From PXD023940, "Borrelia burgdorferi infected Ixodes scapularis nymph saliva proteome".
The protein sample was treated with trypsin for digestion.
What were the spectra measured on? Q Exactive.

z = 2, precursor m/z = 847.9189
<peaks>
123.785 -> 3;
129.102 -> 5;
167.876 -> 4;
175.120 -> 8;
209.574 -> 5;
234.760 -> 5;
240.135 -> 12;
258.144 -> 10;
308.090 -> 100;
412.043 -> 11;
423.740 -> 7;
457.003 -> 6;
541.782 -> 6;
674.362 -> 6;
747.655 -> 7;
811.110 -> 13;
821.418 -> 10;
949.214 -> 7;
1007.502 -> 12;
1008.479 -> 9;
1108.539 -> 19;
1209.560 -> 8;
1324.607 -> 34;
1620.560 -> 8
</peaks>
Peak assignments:
* 175.120 = y1
* 821.418 = y7
* 1108.539 = y10
* 1209.560 = y11
* 1324.607 = y12
* 258.144 = b3
* 240.135 = b3-H2O
Peptide call: ASVIDTTGEFEAVAER, probability 0.85
Modifications: none; Molecular formula: C72H115N19O28; Precursor mass error: +4.3 ppm; Stretches of unproven order: A1-V3, T7-E9, F10-E15